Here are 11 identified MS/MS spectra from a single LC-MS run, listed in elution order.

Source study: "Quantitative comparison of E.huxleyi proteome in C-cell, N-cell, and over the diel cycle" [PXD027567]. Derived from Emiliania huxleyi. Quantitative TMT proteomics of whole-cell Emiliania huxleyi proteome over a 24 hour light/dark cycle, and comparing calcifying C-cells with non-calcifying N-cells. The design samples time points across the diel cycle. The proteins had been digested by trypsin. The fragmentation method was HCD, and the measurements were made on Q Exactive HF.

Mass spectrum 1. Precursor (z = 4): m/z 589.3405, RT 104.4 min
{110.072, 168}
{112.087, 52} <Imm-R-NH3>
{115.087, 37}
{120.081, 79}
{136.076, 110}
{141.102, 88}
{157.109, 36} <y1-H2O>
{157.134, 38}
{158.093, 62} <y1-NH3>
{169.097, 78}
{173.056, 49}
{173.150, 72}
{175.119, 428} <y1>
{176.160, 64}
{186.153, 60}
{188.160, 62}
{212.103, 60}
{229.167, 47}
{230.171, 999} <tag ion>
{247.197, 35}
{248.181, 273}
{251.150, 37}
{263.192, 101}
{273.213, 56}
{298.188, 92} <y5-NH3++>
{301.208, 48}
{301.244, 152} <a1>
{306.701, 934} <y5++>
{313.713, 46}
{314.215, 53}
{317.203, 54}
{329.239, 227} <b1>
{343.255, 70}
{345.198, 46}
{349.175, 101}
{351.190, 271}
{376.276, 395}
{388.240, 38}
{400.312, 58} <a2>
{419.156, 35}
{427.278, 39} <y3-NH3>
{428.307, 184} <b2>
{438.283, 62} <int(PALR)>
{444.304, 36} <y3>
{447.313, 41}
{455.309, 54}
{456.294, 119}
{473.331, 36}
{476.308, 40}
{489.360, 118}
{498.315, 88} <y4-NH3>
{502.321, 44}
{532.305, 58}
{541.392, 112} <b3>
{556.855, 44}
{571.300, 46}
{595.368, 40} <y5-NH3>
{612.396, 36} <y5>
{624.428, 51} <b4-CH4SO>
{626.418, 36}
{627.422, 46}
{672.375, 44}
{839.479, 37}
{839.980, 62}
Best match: [TMT6plex]-VVLM[Oxidation]AATNRPNTIDPALRR selected as M+1, high, 85%

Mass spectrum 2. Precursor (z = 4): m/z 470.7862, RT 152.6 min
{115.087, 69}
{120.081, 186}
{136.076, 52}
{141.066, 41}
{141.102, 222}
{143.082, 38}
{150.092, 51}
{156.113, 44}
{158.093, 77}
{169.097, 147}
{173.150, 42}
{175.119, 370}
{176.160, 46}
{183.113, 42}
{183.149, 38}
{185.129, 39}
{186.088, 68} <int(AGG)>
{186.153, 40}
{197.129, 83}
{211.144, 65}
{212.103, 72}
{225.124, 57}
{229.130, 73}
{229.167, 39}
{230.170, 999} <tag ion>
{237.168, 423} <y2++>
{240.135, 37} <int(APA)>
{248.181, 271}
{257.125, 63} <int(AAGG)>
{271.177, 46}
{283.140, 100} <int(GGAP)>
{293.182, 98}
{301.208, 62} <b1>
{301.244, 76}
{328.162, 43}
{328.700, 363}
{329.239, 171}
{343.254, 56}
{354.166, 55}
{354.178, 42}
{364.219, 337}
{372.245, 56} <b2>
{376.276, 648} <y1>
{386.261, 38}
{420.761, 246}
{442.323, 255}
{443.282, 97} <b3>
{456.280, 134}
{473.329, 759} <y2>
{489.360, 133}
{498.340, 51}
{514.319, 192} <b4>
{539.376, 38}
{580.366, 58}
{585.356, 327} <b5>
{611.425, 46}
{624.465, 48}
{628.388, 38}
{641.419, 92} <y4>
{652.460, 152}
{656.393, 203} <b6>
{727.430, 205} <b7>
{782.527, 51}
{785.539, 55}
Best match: [TMT6plex]-AAAAAAALAAAGGAPAPK[TMT6plex] selected as M+1, very high, 99%

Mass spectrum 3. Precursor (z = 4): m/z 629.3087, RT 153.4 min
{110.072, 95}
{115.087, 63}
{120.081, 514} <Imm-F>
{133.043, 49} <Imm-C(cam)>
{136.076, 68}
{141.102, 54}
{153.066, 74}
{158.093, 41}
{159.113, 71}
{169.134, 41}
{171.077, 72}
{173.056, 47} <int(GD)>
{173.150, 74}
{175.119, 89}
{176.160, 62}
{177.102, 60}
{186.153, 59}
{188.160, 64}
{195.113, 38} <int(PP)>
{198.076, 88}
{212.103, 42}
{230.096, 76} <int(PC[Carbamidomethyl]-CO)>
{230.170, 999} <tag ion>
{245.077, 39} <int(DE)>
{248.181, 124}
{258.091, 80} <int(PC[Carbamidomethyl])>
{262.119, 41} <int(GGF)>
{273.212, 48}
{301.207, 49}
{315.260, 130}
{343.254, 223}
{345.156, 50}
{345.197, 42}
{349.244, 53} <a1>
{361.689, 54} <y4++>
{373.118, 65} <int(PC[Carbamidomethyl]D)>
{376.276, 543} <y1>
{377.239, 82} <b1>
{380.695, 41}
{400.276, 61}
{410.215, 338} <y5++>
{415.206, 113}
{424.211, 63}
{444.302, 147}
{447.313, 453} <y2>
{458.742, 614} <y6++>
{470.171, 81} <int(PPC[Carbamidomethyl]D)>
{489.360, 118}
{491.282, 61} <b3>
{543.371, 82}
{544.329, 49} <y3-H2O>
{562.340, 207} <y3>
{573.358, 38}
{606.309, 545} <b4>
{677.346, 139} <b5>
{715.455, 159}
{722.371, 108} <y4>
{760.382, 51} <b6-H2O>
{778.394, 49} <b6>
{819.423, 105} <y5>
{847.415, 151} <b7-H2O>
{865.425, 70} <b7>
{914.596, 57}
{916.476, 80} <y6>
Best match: [TMT6plex]-FGGDATSVGDEGGFAPPC[Carbamidomethyl]DAK[TMT6plex] selected as M+1, very high, 99%

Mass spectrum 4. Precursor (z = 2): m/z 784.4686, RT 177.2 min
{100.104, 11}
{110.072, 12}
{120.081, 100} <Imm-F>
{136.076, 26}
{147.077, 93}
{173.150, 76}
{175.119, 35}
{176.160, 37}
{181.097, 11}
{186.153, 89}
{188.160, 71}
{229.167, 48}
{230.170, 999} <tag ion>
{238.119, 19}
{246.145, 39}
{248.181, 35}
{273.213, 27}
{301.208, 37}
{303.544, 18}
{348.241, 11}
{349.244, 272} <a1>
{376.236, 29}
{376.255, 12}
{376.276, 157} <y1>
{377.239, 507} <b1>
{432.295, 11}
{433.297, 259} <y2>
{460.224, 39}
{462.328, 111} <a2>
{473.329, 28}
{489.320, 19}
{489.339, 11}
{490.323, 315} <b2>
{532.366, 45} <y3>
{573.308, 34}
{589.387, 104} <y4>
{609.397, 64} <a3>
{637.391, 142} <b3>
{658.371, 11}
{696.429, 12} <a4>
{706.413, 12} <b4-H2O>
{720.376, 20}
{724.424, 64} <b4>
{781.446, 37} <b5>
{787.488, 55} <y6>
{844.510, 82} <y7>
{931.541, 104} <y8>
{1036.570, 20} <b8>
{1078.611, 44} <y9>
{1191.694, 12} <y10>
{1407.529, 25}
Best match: [TMT6plex]-FLFSGPTGVGK[TMT6plex], very high, 99%

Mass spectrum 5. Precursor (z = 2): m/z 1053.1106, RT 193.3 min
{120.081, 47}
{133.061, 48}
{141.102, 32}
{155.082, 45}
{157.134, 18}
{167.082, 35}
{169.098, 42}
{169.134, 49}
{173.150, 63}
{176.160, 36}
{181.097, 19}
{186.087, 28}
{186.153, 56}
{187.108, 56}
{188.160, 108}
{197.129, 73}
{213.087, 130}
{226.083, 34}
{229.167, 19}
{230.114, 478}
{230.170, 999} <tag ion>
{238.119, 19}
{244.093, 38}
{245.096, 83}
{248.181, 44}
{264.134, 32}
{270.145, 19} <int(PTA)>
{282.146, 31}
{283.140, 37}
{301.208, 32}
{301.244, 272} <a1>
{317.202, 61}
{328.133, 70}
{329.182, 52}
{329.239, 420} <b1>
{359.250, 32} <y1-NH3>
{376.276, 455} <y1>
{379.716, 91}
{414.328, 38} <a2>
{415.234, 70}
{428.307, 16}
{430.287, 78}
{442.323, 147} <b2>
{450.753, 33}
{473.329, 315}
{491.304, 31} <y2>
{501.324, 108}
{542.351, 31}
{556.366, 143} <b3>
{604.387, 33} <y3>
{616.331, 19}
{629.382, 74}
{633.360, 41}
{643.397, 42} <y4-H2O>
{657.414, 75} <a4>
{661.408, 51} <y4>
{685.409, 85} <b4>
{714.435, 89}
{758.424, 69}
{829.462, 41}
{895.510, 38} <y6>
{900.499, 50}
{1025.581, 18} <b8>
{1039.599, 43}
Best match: [TMT6plex]-VINEPTAAAIAYGLDK[TMT6plex] selected as M+1, very high, 99%

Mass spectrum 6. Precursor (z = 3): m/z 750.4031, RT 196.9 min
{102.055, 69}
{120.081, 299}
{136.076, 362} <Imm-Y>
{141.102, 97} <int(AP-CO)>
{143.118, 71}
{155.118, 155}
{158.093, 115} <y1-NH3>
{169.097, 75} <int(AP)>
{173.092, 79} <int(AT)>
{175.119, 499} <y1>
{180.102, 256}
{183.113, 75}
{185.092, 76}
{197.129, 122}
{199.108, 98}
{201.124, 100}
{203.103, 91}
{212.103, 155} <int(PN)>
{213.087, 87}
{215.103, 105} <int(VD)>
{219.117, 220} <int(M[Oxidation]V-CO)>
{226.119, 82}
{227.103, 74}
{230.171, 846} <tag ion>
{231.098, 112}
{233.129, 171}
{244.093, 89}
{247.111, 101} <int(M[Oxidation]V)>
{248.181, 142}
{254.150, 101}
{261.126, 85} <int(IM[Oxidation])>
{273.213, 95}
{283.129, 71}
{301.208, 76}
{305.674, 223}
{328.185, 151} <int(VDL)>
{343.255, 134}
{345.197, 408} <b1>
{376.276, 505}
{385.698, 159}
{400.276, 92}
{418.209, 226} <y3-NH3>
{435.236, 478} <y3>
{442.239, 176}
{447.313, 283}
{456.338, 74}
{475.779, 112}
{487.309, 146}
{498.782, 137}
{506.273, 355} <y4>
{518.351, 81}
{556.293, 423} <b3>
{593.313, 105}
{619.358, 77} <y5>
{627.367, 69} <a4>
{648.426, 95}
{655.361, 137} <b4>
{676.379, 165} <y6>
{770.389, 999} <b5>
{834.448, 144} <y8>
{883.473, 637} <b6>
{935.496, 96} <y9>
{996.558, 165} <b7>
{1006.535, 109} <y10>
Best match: [TMT6plex]-DPNVDLIM[Oxidation]VATGTGIAPYR selected as M+1, very high, 99%

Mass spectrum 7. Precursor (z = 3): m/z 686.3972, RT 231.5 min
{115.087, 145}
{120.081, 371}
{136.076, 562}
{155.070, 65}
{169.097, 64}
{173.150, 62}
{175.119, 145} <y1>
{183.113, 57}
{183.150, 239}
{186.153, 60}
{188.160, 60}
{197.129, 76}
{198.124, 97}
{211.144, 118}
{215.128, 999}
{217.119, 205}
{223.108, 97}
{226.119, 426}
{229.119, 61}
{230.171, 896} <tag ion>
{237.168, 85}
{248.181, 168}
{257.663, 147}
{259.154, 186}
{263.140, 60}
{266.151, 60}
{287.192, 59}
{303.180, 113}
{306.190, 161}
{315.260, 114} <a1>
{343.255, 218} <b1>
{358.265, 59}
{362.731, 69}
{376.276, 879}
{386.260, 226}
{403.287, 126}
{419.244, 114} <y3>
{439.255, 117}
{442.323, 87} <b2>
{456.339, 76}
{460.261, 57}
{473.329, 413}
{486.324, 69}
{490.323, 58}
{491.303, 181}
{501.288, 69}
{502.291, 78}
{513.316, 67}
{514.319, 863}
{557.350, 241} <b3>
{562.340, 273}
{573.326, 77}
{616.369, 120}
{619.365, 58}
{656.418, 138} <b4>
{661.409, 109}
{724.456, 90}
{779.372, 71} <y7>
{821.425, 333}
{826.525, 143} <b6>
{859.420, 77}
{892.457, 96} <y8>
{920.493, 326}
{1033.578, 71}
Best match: [TMT6plex]-IVDVLGIPQLSTGDMLR selected as M+1, high, 90%
Probable co-eluting peptide: [TMT6plex]-LFESDVILSYVADK[TMT6plex] (3+), giving y1 at 376.276, b2 at 490.323, y2 at 491.303, y3 at 562.340, b3 at 619.365, y4 at 661.409, b5 at 821.425, b6 at 920.493, b7 at 1033.578

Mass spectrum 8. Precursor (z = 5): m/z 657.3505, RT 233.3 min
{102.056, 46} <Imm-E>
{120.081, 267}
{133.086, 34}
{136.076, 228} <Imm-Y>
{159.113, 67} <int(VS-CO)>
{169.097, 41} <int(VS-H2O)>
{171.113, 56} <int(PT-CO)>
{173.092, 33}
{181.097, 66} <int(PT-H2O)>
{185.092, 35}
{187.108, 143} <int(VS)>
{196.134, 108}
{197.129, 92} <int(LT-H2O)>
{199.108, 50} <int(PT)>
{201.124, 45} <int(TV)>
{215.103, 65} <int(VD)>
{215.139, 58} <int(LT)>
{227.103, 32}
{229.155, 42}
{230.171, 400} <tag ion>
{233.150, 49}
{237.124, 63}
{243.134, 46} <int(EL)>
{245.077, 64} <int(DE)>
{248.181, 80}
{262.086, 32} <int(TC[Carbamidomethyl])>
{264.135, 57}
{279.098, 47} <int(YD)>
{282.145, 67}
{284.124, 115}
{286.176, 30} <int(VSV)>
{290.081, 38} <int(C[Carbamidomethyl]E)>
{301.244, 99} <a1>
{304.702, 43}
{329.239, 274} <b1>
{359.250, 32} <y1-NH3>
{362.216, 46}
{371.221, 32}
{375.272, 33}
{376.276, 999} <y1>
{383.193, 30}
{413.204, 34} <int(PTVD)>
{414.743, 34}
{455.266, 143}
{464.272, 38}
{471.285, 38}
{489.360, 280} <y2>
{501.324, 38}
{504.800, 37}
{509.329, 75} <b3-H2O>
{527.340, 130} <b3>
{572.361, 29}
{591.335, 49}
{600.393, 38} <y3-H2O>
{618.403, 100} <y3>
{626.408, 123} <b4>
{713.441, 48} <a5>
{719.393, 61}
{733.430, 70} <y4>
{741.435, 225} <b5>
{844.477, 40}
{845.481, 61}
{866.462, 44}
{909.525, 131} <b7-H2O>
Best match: [TMT6plex]-VPTVDVSVVDLTC[Carbamidomethyl]ELETPTTYDEIK[TMT6plex] selected as M+1, high, 90%

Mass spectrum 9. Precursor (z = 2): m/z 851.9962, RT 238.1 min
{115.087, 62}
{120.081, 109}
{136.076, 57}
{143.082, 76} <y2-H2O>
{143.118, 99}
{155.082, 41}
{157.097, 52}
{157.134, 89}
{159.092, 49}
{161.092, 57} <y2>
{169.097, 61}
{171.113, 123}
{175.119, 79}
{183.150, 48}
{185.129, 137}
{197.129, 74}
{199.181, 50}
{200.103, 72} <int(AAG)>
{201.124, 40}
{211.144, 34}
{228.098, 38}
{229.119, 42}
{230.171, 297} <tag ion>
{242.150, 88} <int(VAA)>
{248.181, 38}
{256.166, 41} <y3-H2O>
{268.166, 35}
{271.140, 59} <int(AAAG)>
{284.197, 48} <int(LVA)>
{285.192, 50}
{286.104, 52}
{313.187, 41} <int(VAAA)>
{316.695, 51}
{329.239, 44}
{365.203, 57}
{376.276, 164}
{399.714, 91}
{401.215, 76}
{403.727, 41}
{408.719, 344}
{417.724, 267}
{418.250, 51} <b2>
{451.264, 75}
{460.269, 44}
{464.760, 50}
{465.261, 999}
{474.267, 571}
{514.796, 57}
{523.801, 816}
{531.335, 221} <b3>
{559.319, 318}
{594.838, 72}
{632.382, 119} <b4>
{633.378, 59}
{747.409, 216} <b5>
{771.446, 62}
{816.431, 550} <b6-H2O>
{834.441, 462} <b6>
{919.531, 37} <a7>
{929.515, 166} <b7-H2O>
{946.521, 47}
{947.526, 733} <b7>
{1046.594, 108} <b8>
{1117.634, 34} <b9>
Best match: [TMT6plex]-STLTDSLVAAAGIIAA, very high, 99%

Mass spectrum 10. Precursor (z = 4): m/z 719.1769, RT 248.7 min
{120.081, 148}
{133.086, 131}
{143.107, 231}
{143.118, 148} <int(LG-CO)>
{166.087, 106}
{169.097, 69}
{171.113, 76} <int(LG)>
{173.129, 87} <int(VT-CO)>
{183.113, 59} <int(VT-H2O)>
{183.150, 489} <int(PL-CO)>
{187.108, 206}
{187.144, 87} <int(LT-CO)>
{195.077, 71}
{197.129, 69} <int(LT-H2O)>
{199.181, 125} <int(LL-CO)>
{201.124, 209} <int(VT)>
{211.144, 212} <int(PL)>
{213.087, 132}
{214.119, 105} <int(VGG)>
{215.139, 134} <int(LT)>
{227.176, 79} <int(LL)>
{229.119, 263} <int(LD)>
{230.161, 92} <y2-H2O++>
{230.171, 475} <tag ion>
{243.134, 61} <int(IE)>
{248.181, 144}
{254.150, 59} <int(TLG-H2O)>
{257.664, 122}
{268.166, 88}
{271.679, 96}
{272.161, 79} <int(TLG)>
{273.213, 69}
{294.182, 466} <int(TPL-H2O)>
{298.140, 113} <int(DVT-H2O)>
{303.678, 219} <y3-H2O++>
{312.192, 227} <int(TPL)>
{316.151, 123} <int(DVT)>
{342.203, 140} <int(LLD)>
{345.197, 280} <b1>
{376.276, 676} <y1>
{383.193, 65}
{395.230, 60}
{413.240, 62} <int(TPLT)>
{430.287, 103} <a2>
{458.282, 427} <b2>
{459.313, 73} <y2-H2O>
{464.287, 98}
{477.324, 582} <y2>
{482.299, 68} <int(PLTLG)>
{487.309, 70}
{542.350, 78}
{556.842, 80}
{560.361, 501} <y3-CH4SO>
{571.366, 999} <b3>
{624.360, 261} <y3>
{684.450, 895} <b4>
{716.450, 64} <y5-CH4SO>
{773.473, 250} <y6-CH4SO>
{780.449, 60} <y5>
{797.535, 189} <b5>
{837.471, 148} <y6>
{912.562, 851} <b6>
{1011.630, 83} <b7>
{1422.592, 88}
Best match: [TMT6plex]-DLLLLDVTPLTLGIETVGGVM[Oxidation]TK[TMT6plex] selected as M+1, very high, 99%

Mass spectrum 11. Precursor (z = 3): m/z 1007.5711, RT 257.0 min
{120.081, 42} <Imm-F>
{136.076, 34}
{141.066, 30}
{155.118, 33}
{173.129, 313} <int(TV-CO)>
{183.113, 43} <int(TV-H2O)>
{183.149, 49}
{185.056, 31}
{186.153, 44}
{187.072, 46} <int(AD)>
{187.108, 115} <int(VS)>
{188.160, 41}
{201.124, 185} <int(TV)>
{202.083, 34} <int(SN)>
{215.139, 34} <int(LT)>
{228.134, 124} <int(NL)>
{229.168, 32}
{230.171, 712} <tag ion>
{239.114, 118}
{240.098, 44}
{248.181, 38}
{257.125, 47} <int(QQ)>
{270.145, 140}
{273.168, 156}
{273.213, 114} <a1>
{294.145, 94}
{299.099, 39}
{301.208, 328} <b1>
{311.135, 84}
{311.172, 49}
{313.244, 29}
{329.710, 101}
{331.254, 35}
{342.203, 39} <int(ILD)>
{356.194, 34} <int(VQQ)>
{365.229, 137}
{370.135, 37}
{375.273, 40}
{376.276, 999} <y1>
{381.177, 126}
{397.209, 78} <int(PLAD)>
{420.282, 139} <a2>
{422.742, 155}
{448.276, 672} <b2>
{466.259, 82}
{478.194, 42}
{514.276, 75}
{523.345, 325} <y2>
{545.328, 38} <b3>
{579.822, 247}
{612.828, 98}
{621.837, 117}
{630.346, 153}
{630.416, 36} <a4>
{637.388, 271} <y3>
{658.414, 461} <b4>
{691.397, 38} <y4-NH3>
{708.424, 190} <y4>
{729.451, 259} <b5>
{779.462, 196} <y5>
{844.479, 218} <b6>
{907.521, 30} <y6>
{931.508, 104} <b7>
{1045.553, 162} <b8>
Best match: [TMT6plex]-AFPLADSNLTVSILDVVQQAANFK[TMT6plex] selected as M+1, very high, 99%